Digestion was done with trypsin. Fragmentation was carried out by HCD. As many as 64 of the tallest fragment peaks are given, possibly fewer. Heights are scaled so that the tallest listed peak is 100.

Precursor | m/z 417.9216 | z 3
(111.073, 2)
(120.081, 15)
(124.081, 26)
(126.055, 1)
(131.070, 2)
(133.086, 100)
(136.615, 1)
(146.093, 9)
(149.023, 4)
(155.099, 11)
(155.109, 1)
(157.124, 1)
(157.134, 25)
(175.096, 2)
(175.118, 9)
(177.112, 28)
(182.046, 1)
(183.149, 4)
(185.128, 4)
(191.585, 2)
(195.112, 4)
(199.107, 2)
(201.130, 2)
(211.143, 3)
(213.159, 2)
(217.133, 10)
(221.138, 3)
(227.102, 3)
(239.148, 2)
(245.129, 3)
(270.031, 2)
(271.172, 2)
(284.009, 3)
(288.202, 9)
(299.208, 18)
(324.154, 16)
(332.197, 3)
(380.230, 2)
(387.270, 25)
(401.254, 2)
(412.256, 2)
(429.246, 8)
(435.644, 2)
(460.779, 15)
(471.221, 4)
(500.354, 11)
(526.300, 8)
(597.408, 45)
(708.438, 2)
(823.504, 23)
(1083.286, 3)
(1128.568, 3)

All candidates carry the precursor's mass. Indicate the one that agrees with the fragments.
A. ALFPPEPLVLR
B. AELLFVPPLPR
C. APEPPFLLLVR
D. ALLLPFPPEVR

A, ALFPPEPLVLR. In terms of matched b and y ions, the counts are 13 for A, 1 for B, 3 for C and 2 for D.

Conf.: near certain, 99%
Marked peaks: 175.118 -> y1; 288.202 -> y2; 387.270 -> y3; 500.354 -> y4; 597.408 -> y5; 299.208 -> y5²⁺; 823.504 -> y7; 412.256 -> y7²⁺; 460.779 -> y8²⁺; 185.128 -> b2; 332.197 -> b3; 429.246 -> b4; 526.300 -> b5; 271.172 -> y2-NH3; 708.438 -> y6-H2O; 157.134 -> a2; 401.254 -> a4; 183.149 -> int(PL-CO); 195.112 -> int(PP); 199.107 -> int(PE-CO); 211.143 -> int(PL); 213.159 -> int(LV); 217.133 -> int(FP-CO); 227.102 -> int(PE); 245.129 -> int(FP); 324.154 -> int(PPE); 471.221 -> int(FPPE); 120.081 -> imm. F